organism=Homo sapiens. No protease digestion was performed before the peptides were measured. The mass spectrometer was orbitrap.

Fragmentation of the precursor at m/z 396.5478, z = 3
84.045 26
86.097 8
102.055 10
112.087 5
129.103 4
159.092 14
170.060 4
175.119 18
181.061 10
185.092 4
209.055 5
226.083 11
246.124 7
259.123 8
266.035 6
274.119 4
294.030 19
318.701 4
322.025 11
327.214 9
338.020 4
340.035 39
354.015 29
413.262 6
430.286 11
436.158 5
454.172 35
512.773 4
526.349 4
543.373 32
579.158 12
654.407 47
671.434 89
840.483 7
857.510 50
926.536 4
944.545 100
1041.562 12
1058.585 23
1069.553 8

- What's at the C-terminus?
  Arginine, R.

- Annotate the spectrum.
  944.545 -> y7 | 671.434 -> y5 | 857.510 -> y6 | 654.407 -> y5-NH3 | 543.373 -> y4 | 84.045 -> immonium E-H2O | 1058.585 -> y8 | 175.119 -> y1 | 159.092 -> immonium W | 1041.562 -> y8-NH3 | 226.083 -> b2-H2O | 430.286 -> y3 | 102.055 -> a1 | 86.097 -> immonium L/I | 840.483 -> y6-NH3 | 246.124 -> int(SW-CO) | 413.262 -> y3-NH3 | 112.087 -> immonium R-NH3 | 526.349 -> y4-NH3 | 274.119 -> int(SW) | 926.536 -> y7-H2O

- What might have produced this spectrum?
  ENSWQIVRR [high]